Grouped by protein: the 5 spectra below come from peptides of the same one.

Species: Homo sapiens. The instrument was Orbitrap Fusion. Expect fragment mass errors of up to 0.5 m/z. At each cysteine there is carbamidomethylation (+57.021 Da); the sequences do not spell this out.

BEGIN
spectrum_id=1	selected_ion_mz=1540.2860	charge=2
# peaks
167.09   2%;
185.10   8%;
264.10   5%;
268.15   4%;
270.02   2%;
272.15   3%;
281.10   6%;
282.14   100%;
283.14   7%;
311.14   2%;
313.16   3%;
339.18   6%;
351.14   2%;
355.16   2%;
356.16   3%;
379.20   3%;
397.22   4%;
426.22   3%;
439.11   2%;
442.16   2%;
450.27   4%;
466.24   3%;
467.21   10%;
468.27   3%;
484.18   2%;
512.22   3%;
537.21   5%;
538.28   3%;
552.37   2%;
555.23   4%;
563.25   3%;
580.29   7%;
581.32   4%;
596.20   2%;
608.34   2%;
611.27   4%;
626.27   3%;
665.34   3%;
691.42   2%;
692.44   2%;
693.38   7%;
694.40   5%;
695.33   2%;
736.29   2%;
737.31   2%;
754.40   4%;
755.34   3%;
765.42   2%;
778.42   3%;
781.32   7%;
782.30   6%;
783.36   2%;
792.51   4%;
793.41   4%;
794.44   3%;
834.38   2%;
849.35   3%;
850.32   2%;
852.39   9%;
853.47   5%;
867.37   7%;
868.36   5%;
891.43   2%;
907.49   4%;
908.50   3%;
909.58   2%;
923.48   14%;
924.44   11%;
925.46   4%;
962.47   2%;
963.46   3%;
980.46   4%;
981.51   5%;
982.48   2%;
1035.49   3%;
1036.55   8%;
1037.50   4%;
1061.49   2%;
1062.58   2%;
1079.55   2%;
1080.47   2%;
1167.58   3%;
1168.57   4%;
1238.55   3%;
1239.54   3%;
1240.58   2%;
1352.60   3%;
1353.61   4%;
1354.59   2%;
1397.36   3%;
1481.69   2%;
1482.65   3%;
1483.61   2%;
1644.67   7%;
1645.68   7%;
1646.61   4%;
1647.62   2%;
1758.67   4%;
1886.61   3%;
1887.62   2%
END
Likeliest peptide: ASEPGLAQLLVDQIYENAMIAAGLVDDPR(+10), probability 99%
Interpreted peaks:
| m/z | ion |
|---|---|
| 185.10 | y1 |
| 282.14 | y2 |
| 397.22 | y3 |
| 512.22 | y4 |
| 611.27 | y5 |
| 781.32 | y7 |
| 852.39 | y8 |
| 923.48 | y9 |
| 1036.55 | y10 |
| 1167.58 | y11 |
| 1238.55 | y12 |
| 1352.60 | y13 |
| 1481.69 | y14 |
| 1644.67 | y15 |
| 442.16 | b5 |
| 555.23 | b6 |
| 626.27 | b7 |
| 754.40 | b8 |
| 867.37 | b9 |
| 980.46 | b10 |
| 1079.55 | b11 |
| 167.09 | y1-18 |
| 264.10 | y2-18 |
| 379.20 | y3-18 |
| 834.38 | y8-18 |
| 537.21 | b6-18 |
| 608.34 | b7-18 |
| 736.29 | b8-18 |
| 737.31 | b8-17 |
| 849.35 | b9-18 |
| 962.47 | b10-18 |
| 963.46 | b10-17 |
| 1062.58 | b11-17 |
| 853.47 | y8 M+1 |
| 1037.50 | y10 M+1 |
| 1239.54 | y12 M+1 |
| 1645.68 | y15 M+1 |

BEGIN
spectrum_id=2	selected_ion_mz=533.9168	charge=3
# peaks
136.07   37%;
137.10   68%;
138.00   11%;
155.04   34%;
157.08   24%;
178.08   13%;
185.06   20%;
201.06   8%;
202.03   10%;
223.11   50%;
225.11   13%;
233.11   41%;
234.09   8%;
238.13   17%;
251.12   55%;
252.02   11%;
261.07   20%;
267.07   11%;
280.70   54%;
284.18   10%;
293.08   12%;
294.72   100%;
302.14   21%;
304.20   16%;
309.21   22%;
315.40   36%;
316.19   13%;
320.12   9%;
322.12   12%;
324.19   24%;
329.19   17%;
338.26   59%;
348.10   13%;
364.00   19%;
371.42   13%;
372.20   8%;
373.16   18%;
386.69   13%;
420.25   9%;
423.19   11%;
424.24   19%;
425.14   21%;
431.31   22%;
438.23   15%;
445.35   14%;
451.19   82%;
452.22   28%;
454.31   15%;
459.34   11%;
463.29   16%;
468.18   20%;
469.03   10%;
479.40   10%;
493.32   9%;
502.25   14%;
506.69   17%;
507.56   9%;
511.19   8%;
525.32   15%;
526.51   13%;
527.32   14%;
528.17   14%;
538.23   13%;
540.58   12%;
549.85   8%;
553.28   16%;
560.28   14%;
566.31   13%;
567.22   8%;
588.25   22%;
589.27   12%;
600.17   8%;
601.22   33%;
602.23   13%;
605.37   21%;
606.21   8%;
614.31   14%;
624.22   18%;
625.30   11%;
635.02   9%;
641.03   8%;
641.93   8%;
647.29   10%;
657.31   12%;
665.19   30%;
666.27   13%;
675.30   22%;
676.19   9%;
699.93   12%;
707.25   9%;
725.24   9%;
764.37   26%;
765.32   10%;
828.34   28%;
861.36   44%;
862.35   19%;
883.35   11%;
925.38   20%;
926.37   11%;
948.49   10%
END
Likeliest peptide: HLAEHSPYYEAM(ox)K(+8), probability 99%
Interpreted peaks:
| m/z | ion |
|---|---|
| 155.04 | y1 |
| 302.14 | y2 |
| 373.16 | y3 |
| 502.25 | y4 |
| 665.19 | y5 |
| 828.34 | y6 |
| 925.38 | y7 |
| 463.29 | y7(2+) |
| 506.69 | y8(2+) |
| 251.12 | b2 |
| 322.12 | b3 |
| 451.19 | b4 |
| 588.25 | b5 |
| 294.72 | b5(2+) |
| 338.26 | b6(2+) |
| 386.69 | b7(2+) |
| 468.18 | b8(2+) |
| 549.85 | b9(2+) |
| 614.31 | b10(2+) |
| 137.10 | y1-18 |
| 233.11 | b2-18 |
| 223.11 | a2 |
| 675.30 | b6 or y11(2+) |
| 136.07 | imm. Y |
| 452.22 | b4 M+1 |
| 666.27 | y5 M+1 |
| 926.37 | y7 M+1 |

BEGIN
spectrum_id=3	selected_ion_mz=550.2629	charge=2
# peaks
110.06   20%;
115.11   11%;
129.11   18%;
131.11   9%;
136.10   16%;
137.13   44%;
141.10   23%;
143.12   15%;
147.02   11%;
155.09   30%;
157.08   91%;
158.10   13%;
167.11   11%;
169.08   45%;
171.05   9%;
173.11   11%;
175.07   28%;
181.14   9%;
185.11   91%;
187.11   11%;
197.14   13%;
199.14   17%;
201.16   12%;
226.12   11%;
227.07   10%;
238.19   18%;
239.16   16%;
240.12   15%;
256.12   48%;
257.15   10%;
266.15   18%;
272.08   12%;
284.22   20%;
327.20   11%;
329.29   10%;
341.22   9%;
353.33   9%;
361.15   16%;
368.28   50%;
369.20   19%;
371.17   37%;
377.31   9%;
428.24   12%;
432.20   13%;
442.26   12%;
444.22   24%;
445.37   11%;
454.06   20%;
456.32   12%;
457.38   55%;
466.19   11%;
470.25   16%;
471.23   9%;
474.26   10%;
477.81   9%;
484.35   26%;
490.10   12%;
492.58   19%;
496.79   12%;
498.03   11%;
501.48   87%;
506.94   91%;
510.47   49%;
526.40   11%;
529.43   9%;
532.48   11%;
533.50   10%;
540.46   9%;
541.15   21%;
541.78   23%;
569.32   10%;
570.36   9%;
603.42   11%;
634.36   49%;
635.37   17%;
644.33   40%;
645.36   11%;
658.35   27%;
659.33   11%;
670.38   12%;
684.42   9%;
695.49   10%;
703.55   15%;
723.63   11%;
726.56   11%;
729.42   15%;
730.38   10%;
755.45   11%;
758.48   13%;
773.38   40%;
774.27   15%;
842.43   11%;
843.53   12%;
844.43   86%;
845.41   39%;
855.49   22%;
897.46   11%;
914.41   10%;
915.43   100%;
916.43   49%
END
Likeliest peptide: SPAAECLSEK(+8), probability 99%
Interpreted peaks:
| m/z | ion |
|---|---|
| 155.09 | y1 |
| 284.22 | y2 |
| 371.17 | y3 |
| 484.35 | y4 |
| 644.33 | y5 |
| 773.38 | y6 |
| 844.43 | y7 |
| 915.43 | y8 |
| 506.94 | y9(2+) |
| 185.11 | b2 |
| 256.12 | b3 |
| 327.20 | b4 |
| 729.42 | b7 |
| 137.13 | y1-18 |
| 266.15 | y2-18 |
| 897.46 | y8-18 |
| 167.11 | b2-18 |
| 238.19 | b3-18 |
| 157.08 | a2 |
| 645.36 | y5 M+1 |
| 774.27 | y6 M+1 |
| 845.41 | y7 M+1 |
| 916.43 | y8 M+1 |

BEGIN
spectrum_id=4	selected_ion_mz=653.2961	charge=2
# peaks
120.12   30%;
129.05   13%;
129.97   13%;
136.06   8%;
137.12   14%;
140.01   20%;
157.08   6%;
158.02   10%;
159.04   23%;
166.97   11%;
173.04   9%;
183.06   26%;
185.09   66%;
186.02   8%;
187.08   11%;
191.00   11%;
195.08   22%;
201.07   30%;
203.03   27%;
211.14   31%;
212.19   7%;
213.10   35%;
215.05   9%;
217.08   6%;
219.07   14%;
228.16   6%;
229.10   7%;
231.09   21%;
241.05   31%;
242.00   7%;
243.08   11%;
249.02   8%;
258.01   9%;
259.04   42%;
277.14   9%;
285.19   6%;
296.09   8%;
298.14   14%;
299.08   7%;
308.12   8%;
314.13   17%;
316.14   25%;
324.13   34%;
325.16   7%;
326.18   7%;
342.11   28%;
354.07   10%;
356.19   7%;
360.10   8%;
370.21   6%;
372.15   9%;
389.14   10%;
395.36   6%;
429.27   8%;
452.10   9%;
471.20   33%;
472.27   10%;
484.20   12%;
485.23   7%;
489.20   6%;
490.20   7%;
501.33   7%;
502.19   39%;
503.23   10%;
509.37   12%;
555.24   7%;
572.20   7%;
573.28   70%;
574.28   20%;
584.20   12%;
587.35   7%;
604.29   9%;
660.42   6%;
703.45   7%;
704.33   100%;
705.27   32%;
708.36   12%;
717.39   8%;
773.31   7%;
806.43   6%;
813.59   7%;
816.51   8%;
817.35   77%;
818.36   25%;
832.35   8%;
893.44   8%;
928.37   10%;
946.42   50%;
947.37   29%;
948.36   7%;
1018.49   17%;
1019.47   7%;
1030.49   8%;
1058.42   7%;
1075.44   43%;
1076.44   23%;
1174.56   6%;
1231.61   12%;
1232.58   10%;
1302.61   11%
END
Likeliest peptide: ETEELMAWMR(+10), probability 99%
Interpreted peaks:
| m/z | ion |
|---|---|
| 185.09 | y1 |
| 316.14 | y2 |
| 502.19 | y3 |
| 573.28 | y4 |
| 704.33 | y5 |
| 817.35 | y6 |
| 946.42 | y7 |
| 1075.44 | y8 |
| 231.09 | b2 |
| 360.10 | b3 |
| 489.20 | b4 |
| 298.14 | y2-18 |
| 484.20 | y3-18 |
| 555.24 | y4-18 |
| 928.37 | y7-18 |
| 1058.42 | y8-17 |
| 213.10 | b2-18 |
| 342.11 | b3-18 |
| 471.20 | b4-18 |
| 584.20 | b5-18 |
| 203.03 | a2 |
| 159.04 | imm. W |
| 472.27 | b4-18 M+1 |
| 503.23 | y3 M+1 |
| 574.28 | y4 M+1 |
| 705.27 | y5 M+1 |
| 818.36 | y6 M+1 |
| 947.37 | y7 M+1 |
| 1076.44 | y8 M+1 |

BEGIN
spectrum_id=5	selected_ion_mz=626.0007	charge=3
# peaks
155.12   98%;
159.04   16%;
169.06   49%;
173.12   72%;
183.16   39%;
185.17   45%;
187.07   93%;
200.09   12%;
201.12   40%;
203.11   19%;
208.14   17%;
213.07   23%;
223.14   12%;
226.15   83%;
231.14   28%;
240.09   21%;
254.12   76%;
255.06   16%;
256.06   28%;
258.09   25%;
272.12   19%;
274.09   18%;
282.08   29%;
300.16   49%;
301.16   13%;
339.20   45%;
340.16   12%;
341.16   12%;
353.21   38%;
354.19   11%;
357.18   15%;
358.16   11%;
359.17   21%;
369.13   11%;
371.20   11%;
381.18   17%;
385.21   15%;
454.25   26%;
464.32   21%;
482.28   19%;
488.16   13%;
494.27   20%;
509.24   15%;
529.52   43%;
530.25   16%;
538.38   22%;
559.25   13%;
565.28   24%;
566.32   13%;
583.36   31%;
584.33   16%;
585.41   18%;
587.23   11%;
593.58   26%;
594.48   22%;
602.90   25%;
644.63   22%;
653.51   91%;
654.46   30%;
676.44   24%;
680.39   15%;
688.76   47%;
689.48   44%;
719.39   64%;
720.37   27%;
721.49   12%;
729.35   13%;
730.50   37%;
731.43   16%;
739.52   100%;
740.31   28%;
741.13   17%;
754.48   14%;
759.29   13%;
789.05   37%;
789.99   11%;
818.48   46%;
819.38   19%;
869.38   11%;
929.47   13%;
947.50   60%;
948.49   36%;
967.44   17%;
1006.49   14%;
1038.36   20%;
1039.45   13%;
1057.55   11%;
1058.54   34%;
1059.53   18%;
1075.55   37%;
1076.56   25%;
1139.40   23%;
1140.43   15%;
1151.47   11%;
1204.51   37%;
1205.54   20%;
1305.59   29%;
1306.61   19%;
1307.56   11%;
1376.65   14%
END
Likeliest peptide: EGIVTATEQEVK(+8)EDIAK(+8), probability 99%
Interpreted peaks:
| m/z | ion |
|---|---|
| 155.12 | y1 |
| 226.15 | y2 |
| 339.20 | y3 |
| 454.25 | y4 |
| 583.36 | y5 |
| 719.39 | y6 |
| 818.48 | y7 |
| 947.50 | y8 |
| 1075.55 | y9 |
| 538.38 | y9(2+) |
| 1204.51 | y10 |
| 602.90 | y10(2+) |
| 1305.59 | y11 |
| 653.51 | y11(2+) |
| 1376.65 | y12 |
| 688.76 | y12(2+) |
| 739.52 | y13(2+) |
| 789.05 | y14(2+) |
| 187.07 | b2 |
| 300.16 | b3 |
| 929.47 | b9 |
| 1058.54 | b10 |
| 208.14 | y2-18 |
| 565.28 | y5-18 |
| 169.06 | b2-18 |
| 282.08 | b3-18 |
| 381.18 | b4-18 |
| 482.28 | b5-18 |
| 159.04 | a2 |
| 272.12 | a3 |
| 371.20 | a4 |
| 529.52 | b10(2+) or y9-18(2+) |
| 584.33 | y5 M+1 |
| 720.37 | y6 M+1 |
| 819.38 | y7 M+1 |
| 948.49 | y8 M+1 |
| 1059.53 | b10 M+1 |
| 1076.56 | y9 M+1 |
| 1205.54 | y10 M+1 |
| 1306.61 | y11 M+1 |

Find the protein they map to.
Heat shock protein 75 kDa, mitochondrial (TRAP1, Q12931).

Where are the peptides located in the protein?
EGIVTATEQEVKEDIAK (450-466), HLAEHSPYYEAMK (506-518), SPAAECLSEK (568-577), ETEELMAWMR (578-587), ASEPGLAQLLVDQIYENAMIAAGLVDDPR (659-687).

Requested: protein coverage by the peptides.
covered=79; length=704 residues; coverage=11%